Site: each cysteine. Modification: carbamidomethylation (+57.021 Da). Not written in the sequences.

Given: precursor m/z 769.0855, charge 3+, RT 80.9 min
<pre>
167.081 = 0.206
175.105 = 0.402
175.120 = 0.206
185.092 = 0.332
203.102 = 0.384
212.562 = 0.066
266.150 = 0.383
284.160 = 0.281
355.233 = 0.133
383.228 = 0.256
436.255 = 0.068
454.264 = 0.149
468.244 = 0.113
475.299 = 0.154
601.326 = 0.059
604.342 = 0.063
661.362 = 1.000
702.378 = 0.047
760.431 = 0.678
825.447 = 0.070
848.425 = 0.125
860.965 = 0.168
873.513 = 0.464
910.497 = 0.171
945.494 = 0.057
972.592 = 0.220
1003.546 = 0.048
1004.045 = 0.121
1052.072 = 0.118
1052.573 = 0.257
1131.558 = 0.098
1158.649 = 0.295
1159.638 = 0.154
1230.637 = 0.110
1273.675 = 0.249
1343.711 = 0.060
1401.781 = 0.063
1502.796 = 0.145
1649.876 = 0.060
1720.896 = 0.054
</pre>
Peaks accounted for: 175.12 is y1 +R, 475.30 is y4 +TAK, 604.34 is y5 +E, 661.36 is y6 +G, 760.43 is y7 +V, 873.51 is y8 +L, 972.59 is y9 +V, 1158.65 is y11 +GE, 1273.68 is y12 +D, 1401.78 is y13 +K, 1502.80 is y14 +T, 1649.88 is y15 +F, 825.45 is y15++, 860.97 is y16++ +A, 910.50 is y17++ +V, 1003.55 is y19++ +SV, 1052.07 is y20++ +P, 203.10 is b2 +TT, 185.09 is b2-H2O, 468.24 is b5-H2O, 175.11 is a2, 266.15 is internal PSV-H2O, 284.16 is internal PSV, 383.23 is internal PSVV, 454.26 is internal PSVVA, 1052.57 is y20++ iso1
Best hit: TTPSVVAFTKDGEVLVGETAKR
Chance of being right: 99%
Other contenders: n/a
Mods: none
Formula: C101H169N27O34
Calculated mass: 2304.2325 Da
Precursor mass error: +0.9 ppm
Matched intensity: 83%
Cleavages seen: 16 of 21
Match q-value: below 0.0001
Order not shown by the fragments: S4-V5, G12-E13, T19-K21

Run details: The sample was prepared from Microbacterium sp. The sample: strain: Viu2A. Digestion enzyme: trypsin. For these measurements the instrument was Q Exactive HF.